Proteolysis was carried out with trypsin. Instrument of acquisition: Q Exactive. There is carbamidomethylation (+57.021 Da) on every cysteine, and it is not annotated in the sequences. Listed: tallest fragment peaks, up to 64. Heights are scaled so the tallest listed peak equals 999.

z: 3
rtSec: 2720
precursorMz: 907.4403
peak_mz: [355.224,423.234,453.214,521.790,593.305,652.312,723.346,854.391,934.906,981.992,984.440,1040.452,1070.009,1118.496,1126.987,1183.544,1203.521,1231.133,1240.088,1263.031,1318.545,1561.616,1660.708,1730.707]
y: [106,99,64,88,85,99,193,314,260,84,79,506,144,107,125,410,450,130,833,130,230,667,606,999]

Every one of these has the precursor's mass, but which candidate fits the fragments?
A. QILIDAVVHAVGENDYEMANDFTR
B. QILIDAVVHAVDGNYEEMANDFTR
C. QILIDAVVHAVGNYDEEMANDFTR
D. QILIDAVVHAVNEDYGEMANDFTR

D
Totals of matched b and y ions: 11 for A, 11 for B, 11 for C and 14 for D.

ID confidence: 99%
Labelled peaks: {"423.23": "y3 +FTR", "652.31": "y5 +ND", "723.35": "y6 +A", "854.39": "y7 +M", "1040.45": "y9 +GE", "1203.52": "y10 +Y", "1318.55": "y11 +D", "1561.62": "y13 +NE", "1660.71": "y14 +V", "934.91": "y16²⁺ +HA", "984.44": "y17²⁺ +V", "1126.99": "y20²⁺ +DAV", "1183.54": "y21²⁺ +I", "1240.09": "y22²⁺ +L", "1118.50": "y20-NH3²⁺"}